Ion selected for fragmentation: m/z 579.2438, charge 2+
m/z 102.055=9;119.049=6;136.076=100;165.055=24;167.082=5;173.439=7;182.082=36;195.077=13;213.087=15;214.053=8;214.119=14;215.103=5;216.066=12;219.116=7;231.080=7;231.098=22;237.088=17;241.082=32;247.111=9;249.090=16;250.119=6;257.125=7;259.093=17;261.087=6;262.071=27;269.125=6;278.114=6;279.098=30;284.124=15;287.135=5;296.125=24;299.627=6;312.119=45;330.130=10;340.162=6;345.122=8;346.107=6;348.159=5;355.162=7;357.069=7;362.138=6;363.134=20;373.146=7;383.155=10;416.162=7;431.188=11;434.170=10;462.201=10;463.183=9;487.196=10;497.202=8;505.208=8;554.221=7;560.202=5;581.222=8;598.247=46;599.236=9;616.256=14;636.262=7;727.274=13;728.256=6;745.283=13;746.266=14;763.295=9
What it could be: {"EEAANTM[Oxidation]VNY": "99%"}
Formula: C47H72N12O20S
Theoretical neutral mass: 1156.4707 Da
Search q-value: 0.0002
Taxon: Homo sapiens
Neutral mass: 1156.473 Da
Identified fragments:
* 102.055 = a1
* 136.076 = imm Y
* 182.082 = y1
* 214.119 = VN internal
* 219.116 = M[Oxidation]V-CO internal
* 231.080 = TM[Oxidation]-H2O internal
* 231.098 = a2
* 241.082 = b2-H2O
* 247.111 = M[Oxidation]V internal
* 249.090 = TM[Oxidation] internal
* 257.125 = AAN internal
* 259.093 = b2
* 269.125 = ANT-H2O internal
* 278.114 = y2-H2O
* 279.098 = y2-NH3
* 287.135 = ANT internal
* 296.125 = y2
* 312.119 = b3-H2O
* 330.130 = b3
* 345.122 = NTM[Oxidation]-H2O internal
* 348.159 = TM[Oxidation]V internal
* 363.134 = NTM[Oxidation] internal
* 383.155 = b4-H2O
* 434.170 = ANTM[Oxidation] internal
* 462.201 = NTM[Oxidation]V internal
* 497.202 = b5-H2O
* 598.247 = b6-H2O
* 599.236 = b6-NH3
* 616.256 = b6
* 745.283 = b7-H2O
* 746.266 = b7-NH3
* 763.295 = b7

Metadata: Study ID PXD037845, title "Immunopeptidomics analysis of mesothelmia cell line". The analysed material came from Homo sapiens. No digest: the peptides were measured without adding a protease. The instrument used was Orbitrap Fusion.